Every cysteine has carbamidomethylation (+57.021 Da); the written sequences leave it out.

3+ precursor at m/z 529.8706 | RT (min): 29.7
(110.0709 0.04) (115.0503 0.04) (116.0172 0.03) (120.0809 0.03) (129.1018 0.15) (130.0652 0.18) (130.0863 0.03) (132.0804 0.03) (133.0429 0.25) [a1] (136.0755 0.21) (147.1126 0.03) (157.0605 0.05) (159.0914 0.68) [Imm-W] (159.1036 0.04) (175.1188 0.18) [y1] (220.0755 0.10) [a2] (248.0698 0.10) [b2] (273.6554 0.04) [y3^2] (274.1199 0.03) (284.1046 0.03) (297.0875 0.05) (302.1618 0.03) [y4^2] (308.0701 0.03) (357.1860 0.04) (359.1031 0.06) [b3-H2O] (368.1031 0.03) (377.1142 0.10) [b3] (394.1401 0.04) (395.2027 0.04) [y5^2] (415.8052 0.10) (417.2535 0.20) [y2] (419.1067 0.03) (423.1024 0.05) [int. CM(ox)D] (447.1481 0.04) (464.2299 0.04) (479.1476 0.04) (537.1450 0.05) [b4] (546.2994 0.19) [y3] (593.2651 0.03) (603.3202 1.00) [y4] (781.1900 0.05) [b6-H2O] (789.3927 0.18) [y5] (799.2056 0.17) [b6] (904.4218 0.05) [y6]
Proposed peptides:
1. CSECM(ox)DWGEK(gg)R (99%)
Formula: C61H94N20O24S3 | Calculated mass: 1586.5912 Da | Explained intensity: 72% | Bond coverage: 9 of 10 | From protein: Transmembrane protein 50A (Tmem50a, Q9CXL1) | Measured neutral mass: 1586.590 Da | Residues the ladder does not order: C1-S2

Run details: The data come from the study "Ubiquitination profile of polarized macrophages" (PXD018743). The sample under study is from Mus musculus. The sample: material: macrophages; treatment: interleukin-4; extract: K-ε-GG ubiquitin remnant peptide enrichment. The sample was digested using trypsin. Instrument and fragmentation method: Q Exactive, HCD.